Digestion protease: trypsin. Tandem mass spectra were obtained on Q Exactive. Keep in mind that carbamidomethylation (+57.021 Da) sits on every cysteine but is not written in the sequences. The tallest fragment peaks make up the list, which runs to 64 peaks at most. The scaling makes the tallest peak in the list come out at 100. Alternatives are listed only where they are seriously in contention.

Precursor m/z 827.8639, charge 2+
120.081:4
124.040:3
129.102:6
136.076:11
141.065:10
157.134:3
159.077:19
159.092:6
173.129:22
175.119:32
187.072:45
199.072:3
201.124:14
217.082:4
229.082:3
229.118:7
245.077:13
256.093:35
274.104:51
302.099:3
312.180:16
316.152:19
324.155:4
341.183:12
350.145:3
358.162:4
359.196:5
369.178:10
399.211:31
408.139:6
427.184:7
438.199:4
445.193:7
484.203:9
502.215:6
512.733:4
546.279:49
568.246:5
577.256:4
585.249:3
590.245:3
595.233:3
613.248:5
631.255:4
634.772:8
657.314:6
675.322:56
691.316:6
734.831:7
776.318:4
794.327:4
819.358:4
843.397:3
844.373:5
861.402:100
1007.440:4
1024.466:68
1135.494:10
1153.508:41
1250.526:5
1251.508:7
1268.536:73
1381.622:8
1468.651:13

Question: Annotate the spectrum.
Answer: immonium F 120.081, immonium Y 136.076, a2 159.077, immonium W 159.092, int. SL-28 173.129, y1 175.119, b2 187.072, int. ES-18 199.072, int. SL 201.124, int. ES 217.082, int. LD 229.118, int. DE 245.077, b3-18 256.093, b3 274.104, y2 312.180, int. SLD 316.152, int. LDE 358.162, b4-18 369.178, y3 399.211, int. DEY 408.139, int. ESLD 445.193, b5-18 484.203, b5 502.215, y7^2 512.733, y4 546.279, y8^2 577.256, b6-18 613.248, b6 631.255, y9^2 634.772, y5-18 657.314, y5 675.322, y10^2 691.316, y11^2 734.831, b7-18 776.318, b7 794.327, y6-18 843.397, y6-17 844.373, y6 861.402, y7-17 1007.440, y7 1024.466, y8-18 1135.494, y8 1153.508, y9-18 1250.526, y9-17 1251.508, y9 1268.536, y10 1381.622, y11 1468.651

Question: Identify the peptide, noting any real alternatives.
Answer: GESLDEYWEFSHR [99%]

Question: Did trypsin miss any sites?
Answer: None were missed.

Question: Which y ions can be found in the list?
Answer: y1, y2, y3, y4, y5, y6, y7, y8, y9, y10 and y11.